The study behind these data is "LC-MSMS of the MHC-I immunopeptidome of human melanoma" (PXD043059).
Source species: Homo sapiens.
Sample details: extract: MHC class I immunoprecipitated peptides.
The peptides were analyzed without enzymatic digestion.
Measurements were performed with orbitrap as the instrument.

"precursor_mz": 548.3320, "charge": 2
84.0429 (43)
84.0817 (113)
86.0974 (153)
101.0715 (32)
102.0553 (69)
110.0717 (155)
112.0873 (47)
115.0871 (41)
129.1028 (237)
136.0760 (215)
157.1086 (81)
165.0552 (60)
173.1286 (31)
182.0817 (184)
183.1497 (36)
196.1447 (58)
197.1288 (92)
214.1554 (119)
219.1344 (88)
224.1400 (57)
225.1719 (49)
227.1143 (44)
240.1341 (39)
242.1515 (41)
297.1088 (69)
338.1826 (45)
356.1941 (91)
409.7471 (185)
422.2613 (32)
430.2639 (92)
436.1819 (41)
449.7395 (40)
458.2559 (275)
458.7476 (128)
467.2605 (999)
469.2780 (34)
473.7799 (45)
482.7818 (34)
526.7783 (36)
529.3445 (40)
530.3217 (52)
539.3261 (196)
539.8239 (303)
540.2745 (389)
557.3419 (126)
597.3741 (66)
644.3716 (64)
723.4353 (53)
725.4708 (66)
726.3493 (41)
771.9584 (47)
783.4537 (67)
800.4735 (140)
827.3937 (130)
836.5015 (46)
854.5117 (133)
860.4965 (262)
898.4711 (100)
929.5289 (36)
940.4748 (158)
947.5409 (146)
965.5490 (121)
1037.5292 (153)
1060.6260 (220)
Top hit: QLEKKLHSL
Probability: 99%
PTMs: none; Chemical formula: C49H86N14O14; Explained intensity: 33%; Backbone bonds with an ion: 7 of 8; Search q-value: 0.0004; Neutral mass: 1094.649 Da; Stretches of unproven order: Q1-L2
Peak annotations:
- K-NH3 immonium, 84.0817
- L/I immonium, 86.0974
- a1+, 101.0715
- E immonium, 102.0553
- H immonium, 110.0717
- a2+, 214.1554
- y2+, 219.1344
- b2-H2O+, 224.1400
- b2+, 242.1515
- y3-H2O+, 338.1826
- y3+, 356.1941
- b7-H2O++, 430.2639
- y4+, 469.2780
- b8-H2O++, 473.7799
- b8++, 482.7818
- precursor-H2O++, 539.3261
- precursor-NH3++, 539.8239
- y5+, 597.3741
- b6-NH3+, 723.4353
- y6+, 725.4708
- y7-H2O+, 836.5015
- y7+, 854.5117
- b7-NH3+, 860.4965
- b8-NH3+, 947.5409
Likely co-fragmented peptide: RLTSVSRDY/2 at m/z 548.79, with y1+ 182.0817, y2+ 297.1088, b5+ 557.3419, b6+ 644.3716, b7+ 800.4735, y7+ 827.3937, y8+ 940.4748